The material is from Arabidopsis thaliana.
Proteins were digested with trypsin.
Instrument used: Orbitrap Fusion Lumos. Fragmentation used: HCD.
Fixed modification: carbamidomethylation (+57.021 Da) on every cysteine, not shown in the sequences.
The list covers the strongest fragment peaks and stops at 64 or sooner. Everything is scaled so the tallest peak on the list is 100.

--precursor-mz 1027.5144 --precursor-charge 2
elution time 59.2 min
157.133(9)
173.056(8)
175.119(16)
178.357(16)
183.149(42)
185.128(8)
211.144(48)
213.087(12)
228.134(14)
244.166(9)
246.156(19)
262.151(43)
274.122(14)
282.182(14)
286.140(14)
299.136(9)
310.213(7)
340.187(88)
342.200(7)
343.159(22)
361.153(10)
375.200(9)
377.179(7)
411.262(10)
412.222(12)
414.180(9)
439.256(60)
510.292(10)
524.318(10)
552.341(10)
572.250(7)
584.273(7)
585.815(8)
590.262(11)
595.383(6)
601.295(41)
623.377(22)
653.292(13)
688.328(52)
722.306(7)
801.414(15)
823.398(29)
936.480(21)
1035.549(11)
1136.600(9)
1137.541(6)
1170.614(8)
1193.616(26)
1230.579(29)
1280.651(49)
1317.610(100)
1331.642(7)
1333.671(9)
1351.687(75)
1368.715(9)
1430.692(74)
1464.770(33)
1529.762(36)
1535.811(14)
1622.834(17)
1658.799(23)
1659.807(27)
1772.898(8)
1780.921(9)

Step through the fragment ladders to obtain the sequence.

Given a precursor m/z of 1027.5144 and a charge of 2+, the neutral mass equals 2053.014 Da.

y ions, from the C-terminus, starting at water plus a proton (19.018):
y1 175.119: +156.101 = R
y2 262.151: +87.032 = S
y3 377.179: +115.028 = D
y5 653.292: +276.113 = tentatively E + F, order unknown
y7 823.398: +170.106 = tentatively A + V, or G + L/I, order unknown
y8 936.480: +113.082 = L/I
y9 1035.549: +99.069 = V
y10 1136.600: +101.051 = T
y11 1193.616: +57.016 = G
y12 1280.651: +87.035 = S
y13 1351.687: +71.036 = A
y14 1464.770: +113.083 = L/I
y15 1535.811: +71.041 = A
y16 1622.834: +87.023 = S
y18 1780.921: +158.087 = tentatively A + S, or G + T, order unknown
Delta mass, final y ion to intact peptide (MH+): 273.10 = tentatively C(+57.02) + L/I, or S + W, order unknown

b series, N-terminal residue first, counted from a proton (1.007):
b2 274.122: +273.115 = tentatively C(+57.02) + L/I, or S + W, order unknown
b3 361.153: +87.031 = S
b(n) 590.262: +229.109 = tentatively Q + T, order unknown

Joining the ladders at b 361.153 and y 1622.834: 71.04 = A

Sequence with mass gaps: (273.115 Da)SASALASGTVL(170.106 Da)(276.113 Da)DSR. L = Leu or Ile.

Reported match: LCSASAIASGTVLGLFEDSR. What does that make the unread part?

LC[Carbamidomethyl] weighs 273.115, for the gap of 273.115.
GL weighs 170.106, for the gap of 170.106.
FE weighs 276.111, for the gap of 276.113.
The peptide's calculated mass is 2053.015 Da.

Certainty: 0.99
Fragment matches:
y1	175.119
y2	262.151
b2	274.122
b3	361.153
y3	377.179
b4-H2O	414.180
b6-H2O	572.250
b6	590.262
y5	653.292
y7	823.398
y8	936.480
y9	1035.549
y10	1136.600
y11	1193.616
y12	1280.651
y13-H2O	1333.671
y13	1351.687
y14	1464.770
y15	1535.811
y16	1622.834
y18	1780.921